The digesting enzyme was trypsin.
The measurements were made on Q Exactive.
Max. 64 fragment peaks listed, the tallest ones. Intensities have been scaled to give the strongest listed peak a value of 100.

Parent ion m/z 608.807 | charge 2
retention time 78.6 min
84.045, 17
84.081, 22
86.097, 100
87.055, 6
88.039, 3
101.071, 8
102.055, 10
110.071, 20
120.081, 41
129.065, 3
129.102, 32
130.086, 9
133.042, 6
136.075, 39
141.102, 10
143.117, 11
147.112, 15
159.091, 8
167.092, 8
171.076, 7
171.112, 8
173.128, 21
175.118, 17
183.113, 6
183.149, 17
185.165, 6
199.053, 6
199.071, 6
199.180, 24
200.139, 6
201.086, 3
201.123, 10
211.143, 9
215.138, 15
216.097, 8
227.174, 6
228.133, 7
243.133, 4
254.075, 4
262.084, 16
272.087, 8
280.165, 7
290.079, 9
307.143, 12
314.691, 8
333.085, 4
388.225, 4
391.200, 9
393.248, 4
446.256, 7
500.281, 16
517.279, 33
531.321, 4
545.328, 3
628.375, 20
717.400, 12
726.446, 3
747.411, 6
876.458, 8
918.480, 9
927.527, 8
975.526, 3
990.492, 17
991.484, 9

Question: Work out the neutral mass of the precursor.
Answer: 1215.599 Da, calculated as (m/z − 1.00728) × 2.

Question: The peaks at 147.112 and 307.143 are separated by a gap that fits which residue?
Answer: A gap of 160.031 fits cysteine (C) with carbamidomethylation, residue mass 160.031.

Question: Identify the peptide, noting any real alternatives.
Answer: C(cam)EPISIPLC(cam)K - almost certain, 99%

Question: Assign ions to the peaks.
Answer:
imm. E-H2O 84.045
imm. K-NH3 84.081
imm. L/I 86.097
imm. E 102.055
y1-H2O 129.102
y1-NH3 130.086
a1 133.042
y1 147.112
a2 262.084
b2 290.079
y2 307.143
y4 517.279
y6 717.400
y8 927.527

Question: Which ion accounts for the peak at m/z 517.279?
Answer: m/z 517.279 represents y4, namely the last 4 residues (PLCK), charge 1+.

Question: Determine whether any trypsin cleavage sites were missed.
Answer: No, none.